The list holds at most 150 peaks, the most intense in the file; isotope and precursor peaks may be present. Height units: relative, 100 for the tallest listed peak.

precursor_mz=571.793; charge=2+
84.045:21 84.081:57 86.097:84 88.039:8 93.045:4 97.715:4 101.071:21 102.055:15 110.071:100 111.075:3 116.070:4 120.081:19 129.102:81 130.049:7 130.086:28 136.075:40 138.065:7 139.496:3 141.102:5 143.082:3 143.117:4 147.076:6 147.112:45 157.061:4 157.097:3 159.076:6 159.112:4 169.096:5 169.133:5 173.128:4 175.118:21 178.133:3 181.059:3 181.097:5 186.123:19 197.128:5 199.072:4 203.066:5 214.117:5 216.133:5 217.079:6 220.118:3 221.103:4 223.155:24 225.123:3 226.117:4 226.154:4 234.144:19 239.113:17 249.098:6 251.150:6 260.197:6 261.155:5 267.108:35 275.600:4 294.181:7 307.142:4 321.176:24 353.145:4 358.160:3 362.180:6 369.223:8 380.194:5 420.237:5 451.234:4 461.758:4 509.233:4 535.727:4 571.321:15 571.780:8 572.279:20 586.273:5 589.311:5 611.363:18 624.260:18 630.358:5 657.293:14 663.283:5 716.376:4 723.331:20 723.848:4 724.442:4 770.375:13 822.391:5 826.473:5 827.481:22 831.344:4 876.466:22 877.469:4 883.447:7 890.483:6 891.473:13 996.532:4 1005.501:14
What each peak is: 147.112 is y1, 234.144 is y2, 321.176 is y3, 876.466 is y8, 1005.501 is y9, 267.108 is b2, 380.194 is b3, 509.233 is b4, 624.260 is b5, 723.331 is b6, 822.391 is b7, 129.102 is y1-H2O, 130.086 is y1-NH3, 216.133 is y2-H2O, 249.098 is b2-H2O, 362.180 is b3-H2O, 239.113 is a2, 358.160 is internal LED, 84.045 is imm(E-H2O), 84.081 is imm(K-NH3), 86.097 is imm(L/I), 88.039 is imm(D), 102.055 is imm(E), 110.071 is imm(H), 111.075 is imm(H) isotope, 877.469 is y8 isotope
Call: HELEDVVSSK (90%)
Modified residues: none; Bond coverage: 9 of 9; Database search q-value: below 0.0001; Taxon: Mytilus edulis; Neutral mass: 1141.571 Da

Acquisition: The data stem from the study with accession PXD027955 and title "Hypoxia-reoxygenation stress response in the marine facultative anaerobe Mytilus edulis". The origin of the sample is Mytilus edulis. Sample conditions: material: digestive gland mitochondria; extract: phosphoprotein enrichment; treatment: hypoxia-reoxygenation (10 min anoxia, 15 min reoxygenation). Enzymatic digestion was performed using trypsin. The instrument used was Q Exactive.